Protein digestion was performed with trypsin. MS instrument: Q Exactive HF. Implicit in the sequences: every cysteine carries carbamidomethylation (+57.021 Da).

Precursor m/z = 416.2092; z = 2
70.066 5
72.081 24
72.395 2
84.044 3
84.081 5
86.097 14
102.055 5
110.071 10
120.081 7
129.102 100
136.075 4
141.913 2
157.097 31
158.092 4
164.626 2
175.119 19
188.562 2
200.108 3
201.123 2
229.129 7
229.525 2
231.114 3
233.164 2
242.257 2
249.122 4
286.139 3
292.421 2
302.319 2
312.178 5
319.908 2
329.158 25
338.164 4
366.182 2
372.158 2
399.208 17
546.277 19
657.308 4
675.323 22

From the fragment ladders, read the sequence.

The precursor's neutral mass is 830.404 Da, given m/z 416.2092 and charge 2+.

The y series is read from the C-terminus and starts from water plus a proton (19.018):
y1 175.119: +156.101 = R
y2 312.178: +137.059 = H
y3 399.208: +87.030 = S
y4 546.277: +147.069 = F
y5 675.323: +129.046 = E
Interval from the last y ion to the full peptide (MH+): 156.09 = tentatively R, or G + V, order unknown

Beginning at a proton (1.007), read the b ions from the N-terminus:
b(n) 157.097: +156.090 = tentatively R, or G + V, order unknown
b(n) 286.139: +129.042 = E
b(n) 657.308: +371.169 = residues left unassigned
MH+ - H2O - last b ion: 156.09 = R

What the steps support is {156.090}EFSHR; they leave the rest open.

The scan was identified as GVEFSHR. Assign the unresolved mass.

156.090 = GV (calculated 156.090)
Calculated mass 830.404 Da; observed 830.404 Da.

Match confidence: 95%
Assigned peaks:
  72.081 V immonium
  84.044 E-H2O immonium
  102.055 E immonium
  110.071 H immonium
  120.081 F immonium
  129.102 a2
  157.097 b2
  158.092 y1-NH3
  175.119 y1
  286.139 b3
  312.178 y2
  329.158 b6++
  338.164 y5++
  399.208 y3
  546.277 y4
  657.308 b6
  675.323 y5